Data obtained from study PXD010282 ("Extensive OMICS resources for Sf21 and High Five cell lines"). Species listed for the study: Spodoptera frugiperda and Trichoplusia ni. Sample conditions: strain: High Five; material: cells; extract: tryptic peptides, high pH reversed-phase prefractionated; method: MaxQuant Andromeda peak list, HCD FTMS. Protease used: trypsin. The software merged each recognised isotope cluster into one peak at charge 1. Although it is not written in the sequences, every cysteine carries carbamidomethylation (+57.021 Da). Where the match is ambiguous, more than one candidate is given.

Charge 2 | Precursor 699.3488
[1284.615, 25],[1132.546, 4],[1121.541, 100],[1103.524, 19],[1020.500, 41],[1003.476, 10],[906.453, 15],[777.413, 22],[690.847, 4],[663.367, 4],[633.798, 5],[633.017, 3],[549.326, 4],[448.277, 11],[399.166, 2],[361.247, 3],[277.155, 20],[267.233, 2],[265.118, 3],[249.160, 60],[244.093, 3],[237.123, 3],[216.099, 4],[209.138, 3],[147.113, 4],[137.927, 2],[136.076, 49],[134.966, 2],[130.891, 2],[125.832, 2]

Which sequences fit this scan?
IYTNENNTSTLK
Chance of being right: 99%

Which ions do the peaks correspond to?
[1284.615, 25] y11,[1132.546, 4] ?,[1121.541, 100] y10,[1103.524, 19] y10-H2O,[1020.500, 41] y9,[1003.476, 10] y9-NH3,[906.453, 15] y8,[777.413, 22] y7,[690.847, 4] precursor-NH3^2+,[663.367, 4] y6,[633.798, 5] y11-H2O^2+,[633.017, 3] ?,[549.326, 4] y5,[448.277, 11] y4,[399.166, 2] ?,[361.247, 3] y3,[277.155, 20] b2,[267.233, 2] ?,[265.118, 3] int. YT,[249.160, 60] a2,[244.093, 3] int. NE,[237.123, 3] int. YT-CO,[216.099, 4] int. TN,[209.138, 3] ?,[147.113, 4] y1,[137.927, 2] ?,[136.076, 49] imm Y,[134.966, 2] ?,[130.891, 2] ?,[125.832, 2] ?

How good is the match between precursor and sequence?
Error -0.3 ppm vs. calculated m/z 699.3490.

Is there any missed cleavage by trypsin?
None.

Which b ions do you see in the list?
b2.

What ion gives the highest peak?
At m/z 1121.541: y10, corresponding to the last 10 residues (TNENNTSTLK), charge 1+.